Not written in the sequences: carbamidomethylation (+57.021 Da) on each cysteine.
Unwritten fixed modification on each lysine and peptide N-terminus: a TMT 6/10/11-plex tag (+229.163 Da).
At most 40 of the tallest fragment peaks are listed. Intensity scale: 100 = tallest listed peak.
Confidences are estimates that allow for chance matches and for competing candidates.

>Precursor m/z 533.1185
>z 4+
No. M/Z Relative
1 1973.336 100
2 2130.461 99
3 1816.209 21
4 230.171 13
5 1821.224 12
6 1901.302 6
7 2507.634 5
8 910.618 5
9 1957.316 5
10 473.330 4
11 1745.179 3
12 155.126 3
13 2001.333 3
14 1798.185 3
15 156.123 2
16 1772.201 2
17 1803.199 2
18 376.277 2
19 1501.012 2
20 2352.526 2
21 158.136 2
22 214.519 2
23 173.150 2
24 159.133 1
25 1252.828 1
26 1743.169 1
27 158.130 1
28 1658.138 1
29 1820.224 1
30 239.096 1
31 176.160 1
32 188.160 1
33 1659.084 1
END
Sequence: GNLKAKKPK
Confidence in the match: high, 90%
Modified residues: only the fixed ones | Monoisotopic mass: 2128.4434 Da | Precursor error: +0.7 ppm | Explained intensity: 6% | Bonds covered: 2 of 8 | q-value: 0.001 | Source protein: Large ribosomal subunit protein eL6 (RPL6, Q02878) | Residues: 30-38 | Protein's organism: Homo sapiens | Order not shown by the fragments: G1-K7
Peak identities: tag ion at 230.171, y1 at 376.277, y2 at 473.330

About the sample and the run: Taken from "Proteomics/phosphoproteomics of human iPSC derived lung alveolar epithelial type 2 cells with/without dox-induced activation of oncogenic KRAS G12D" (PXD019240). Taxonomy: Homo sapiens. Recorded for this sample: strain: iPSC line with NKX2-1 GFP and SFTPC tdTomato reporters; material: iPSC-derived alveolar epithelial type 2 cells; genotype: doxycycline-inducible KRAS G12D in AAVS1; extract: phosphopeptide enrichment; tmt mix: doxycycline vs vehicle. enzyme=trypsin. Instrument | Q Exactive HF-X. Processing: isotope clusters collapsed and converted to charge 1; other peaks left as measured.